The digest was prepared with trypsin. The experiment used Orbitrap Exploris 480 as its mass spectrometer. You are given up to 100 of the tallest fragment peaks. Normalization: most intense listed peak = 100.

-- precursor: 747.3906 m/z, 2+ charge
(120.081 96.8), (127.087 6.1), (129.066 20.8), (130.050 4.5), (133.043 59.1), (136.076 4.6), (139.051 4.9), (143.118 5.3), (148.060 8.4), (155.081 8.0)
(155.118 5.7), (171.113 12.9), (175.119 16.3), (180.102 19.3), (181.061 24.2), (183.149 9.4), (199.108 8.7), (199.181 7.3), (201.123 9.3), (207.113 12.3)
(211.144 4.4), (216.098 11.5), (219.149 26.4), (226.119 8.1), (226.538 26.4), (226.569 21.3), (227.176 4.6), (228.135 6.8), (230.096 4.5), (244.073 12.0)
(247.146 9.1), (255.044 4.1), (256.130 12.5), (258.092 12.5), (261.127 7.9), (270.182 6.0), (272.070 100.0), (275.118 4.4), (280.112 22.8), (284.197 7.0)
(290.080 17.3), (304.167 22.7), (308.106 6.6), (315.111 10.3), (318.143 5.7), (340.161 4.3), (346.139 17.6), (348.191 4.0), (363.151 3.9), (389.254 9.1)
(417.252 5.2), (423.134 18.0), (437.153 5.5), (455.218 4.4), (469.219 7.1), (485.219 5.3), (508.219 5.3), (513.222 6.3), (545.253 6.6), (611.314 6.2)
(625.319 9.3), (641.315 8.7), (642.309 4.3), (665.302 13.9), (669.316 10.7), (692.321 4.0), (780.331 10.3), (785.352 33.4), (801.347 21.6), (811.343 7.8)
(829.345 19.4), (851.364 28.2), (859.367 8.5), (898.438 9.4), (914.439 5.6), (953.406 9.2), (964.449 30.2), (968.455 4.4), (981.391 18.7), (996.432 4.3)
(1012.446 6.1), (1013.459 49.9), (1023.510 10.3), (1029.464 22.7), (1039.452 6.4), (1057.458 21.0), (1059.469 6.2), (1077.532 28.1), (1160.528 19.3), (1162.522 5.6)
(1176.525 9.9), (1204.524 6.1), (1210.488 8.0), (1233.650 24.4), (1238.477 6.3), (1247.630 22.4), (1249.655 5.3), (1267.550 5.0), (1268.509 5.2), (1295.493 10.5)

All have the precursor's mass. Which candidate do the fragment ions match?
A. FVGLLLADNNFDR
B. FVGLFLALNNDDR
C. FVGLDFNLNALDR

The answer is A. How many b and y ions match? 10 for A, 6 for B and 6 for C.

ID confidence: 0.99
Annotated peaks:
* 175.119 = y1
* 665.302 = y5
* 780.331 = y6
* 851.364 = y7
* 964.449 = y8
* 1077.532 = y9
* 1247.630 = y11
* 247.146 = b2
* 304.167 = b3
* 417.252 = b4
* 219.149 = a2
* 389.254 = a4
* 270.182 = internal-VGL
* 284.197 = internal-GLL
* 120.081 = imm F